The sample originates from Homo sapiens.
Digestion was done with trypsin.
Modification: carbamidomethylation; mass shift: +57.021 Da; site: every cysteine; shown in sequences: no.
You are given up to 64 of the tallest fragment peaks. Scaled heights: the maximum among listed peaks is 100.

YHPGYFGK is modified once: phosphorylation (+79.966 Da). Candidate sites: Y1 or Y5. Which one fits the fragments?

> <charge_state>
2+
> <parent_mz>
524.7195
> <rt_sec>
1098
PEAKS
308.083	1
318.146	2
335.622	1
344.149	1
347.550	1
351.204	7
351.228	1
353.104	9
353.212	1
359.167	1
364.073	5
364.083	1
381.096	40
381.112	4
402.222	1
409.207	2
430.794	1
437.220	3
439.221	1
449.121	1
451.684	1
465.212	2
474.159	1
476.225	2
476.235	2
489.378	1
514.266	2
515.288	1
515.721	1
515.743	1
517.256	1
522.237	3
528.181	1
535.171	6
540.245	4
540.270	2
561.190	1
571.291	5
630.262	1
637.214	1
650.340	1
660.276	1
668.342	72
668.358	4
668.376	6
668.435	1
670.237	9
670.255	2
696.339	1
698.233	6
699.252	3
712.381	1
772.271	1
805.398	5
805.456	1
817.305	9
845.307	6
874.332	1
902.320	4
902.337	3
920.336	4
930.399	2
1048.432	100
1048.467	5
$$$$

Looking at b2 at 381.096, b4 at 535.171 and y6 at 668.342, the match is with Y1, not with Y5. The location is Y1: Y(+79.97)HPGYFGK.

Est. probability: 99%
Fragment ions:
351.20 y3
514.27 y4
571.29 y5
668.34 y6
805.40 y7
381.10 b2
535.17 b4
698.23 b5
845.31 b6
902.32 b7
353.10 a2
670.24 a5
817.31 a6
874.33 a7
515.72 precursor-H2O^2+
1048.43 precursor
318.15 int. PGY
465.21 int. PGYF
522.24 int. PGYFG